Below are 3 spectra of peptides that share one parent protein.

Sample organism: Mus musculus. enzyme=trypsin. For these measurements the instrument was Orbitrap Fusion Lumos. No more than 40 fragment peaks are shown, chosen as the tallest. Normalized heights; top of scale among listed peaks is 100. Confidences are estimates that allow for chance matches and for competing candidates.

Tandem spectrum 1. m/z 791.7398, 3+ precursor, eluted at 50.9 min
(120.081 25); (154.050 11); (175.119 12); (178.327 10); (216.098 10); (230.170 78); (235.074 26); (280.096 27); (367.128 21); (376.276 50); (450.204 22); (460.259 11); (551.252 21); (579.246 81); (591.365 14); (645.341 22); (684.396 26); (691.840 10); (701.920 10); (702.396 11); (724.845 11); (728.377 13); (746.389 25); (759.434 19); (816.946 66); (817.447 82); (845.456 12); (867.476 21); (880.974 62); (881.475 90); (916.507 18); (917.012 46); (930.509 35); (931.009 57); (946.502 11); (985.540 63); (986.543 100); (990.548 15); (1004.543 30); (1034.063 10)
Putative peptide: [TMT6plex]-TEGGATVTVK[TMT6plex]DDQVFSM[Oxidation]N [0.99]
Fragment assignments: 120.081 -> immonium F, 216.098 -> y2-CH4SO, 230.170 -> tag ion, 280.096 -> y2, 367.128 -> y3, 460.259 -> b2, 645.341 -> b5, 701.920 -> b10 2+, 728.377 -> b6-H2O, 746.389 -> b6, 759.434 -> b11 2+, 816.946 -> b12 2+, 817.447 -> b12 2+ isotope, 845.456 -> b7, 880.974 -> b13 2+, 881.475 -> b13 2+ isotope, 930.509 -> b14 2+, 931.009 -> b14 2+ isotope, 946.502 -> b8

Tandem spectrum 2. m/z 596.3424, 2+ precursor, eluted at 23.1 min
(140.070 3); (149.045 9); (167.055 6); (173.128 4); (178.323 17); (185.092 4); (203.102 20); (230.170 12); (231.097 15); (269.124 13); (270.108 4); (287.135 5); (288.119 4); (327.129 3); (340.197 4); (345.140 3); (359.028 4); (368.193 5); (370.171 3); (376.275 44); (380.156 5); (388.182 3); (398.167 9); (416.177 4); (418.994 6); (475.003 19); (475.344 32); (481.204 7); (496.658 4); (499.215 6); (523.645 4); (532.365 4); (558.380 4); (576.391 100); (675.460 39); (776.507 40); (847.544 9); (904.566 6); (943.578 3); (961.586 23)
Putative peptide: TEGGATVTVK[TMT6plex] [0.99]
Fragment assignments: 203.102 -> a2, 230.170 -> tag ion, 231.097 -> b2, 270.108 -> b3-H2O, 287.135 -> GGAT internal, 288.119 -> b3, 327.129 -> b4-H2O, 345.140 -> b4, 376.275 -> y1, 388.182 -> a5, 398.167 -> b5-H2O, 416.177 -> b5, 475.344 -> y2, 499.215 -> b6-H2O, 558.380 -> y3-H2O, 576.391 -> y3, 675.460 -> y4, 776.507 -> y5, 847.544 -> y6, 904.566 -> y7, 943.578 -> y8-H2O, 961.586 -> y8

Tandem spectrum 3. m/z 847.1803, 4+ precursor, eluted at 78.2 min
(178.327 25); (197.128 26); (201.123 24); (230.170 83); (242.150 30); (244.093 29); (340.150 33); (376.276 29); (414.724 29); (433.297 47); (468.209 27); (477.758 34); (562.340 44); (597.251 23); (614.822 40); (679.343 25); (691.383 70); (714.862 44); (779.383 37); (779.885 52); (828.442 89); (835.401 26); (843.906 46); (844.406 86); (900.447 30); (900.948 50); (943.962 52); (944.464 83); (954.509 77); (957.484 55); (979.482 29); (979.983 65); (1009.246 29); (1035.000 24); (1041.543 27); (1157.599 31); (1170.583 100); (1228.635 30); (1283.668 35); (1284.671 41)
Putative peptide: QIDQEK[TMT6plex]SELQASLEEAEASLEHEEGK[TMT6plex] [0.99]
Fragment assignments: 201.123 -> SL internal, 230.170 -> tag ion, 242.150 -> b2, 244.093 -> DQ internal, 340.150 -> b3-NH3, 376.276 -> y1, 414.724 -> y5 2+, 433.297 -> y2, 468.209 -> b4-NH3, 477.758 -> b6-NH3 2+, 562.340 -> y3, 597.251 -> b5-NH3, 614.822 -> y9 2+, 679.343 -> y10 2+, 691.383 -> y4, 714.862 -> y11 2+, 779.383 -> y12 2+, 779.885 -> y12 2+ isotope, 828.442 -> y5, 843.906 -> y13 2+, 844.406 -> y13 2+ isotope, 900.447 -> y14 2+, 900.948 -> y14 2+ isotope, 943.962 -> y15 2+, 944.464 -> y15 2+ isotope, 954.509 -> b6-NH3, 957.484 -> y6, 1035.000 -> y17-NH3 2+, 1041.543 -> b7-NH3, 1157.599 -> y8, 1170.583 -> b8-NH3, 1228.635 -> y9, 1283.668 -> b9-NH3, 1284.671 -> b9-NH3 isotope

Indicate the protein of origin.
Myosin-4 (Myh4, Q5SX39).